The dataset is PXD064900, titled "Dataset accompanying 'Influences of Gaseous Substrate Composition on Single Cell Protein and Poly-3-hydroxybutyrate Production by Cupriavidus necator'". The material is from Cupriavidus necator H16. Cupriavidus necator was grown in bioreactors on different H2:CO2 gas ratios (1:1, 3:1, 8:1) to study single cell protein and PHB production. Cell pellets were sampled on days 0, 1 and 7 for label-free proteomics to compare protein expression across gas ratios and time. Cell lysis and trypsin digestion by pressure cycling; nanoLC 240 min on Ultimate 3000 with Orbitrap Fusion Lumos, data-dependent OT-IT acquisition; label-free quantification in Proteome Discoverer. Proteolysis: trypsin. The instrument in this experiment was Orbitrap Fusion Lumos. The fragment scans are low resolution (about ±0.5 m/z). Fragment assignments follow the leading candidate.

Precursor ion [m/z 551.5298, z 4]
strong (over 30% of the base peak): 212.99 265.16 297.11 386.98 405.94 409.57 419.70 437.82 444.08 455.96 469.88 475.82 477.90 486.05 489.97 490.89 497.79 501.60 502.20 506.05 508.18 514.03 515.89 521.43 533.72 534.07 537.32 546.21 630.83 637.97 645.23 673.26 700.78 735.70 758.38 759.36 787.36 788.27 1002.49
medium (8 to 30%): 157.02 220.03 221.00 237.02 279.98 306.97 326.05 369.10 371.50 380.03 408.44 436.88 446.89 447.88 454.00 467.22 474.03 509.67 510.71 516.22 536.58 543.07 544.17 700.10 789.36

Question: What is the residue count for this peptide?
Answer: Residues: 18.

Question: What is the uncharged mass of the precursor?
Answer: Subtract 1.00728 from the m/z and multiply the result by 4: 2202.090 Da.

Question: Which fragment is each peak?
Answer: 516.22: y4, 645.23: y5 +E, 758.38: y6 +I, 1002.49: y8 +DE, 537.32: y9^2+ +A, 700.10: y12^2+ +PDI, 405.94: b3 +EYL, 157.02: y1-H2O

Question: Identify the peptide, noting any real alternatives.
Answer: EYLRENPDIADEIENKVR (99%)

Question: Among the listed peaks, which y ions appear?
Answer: y4, y5, y6, y8, y9 and y12.

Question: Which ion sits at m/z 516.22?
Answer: m/z 516.22 is y4: the last 4 residues (NKVR), charge 1+.

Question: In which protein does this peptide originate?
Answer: Protein RecA (recA, Q0KE78), residues 316 to 333.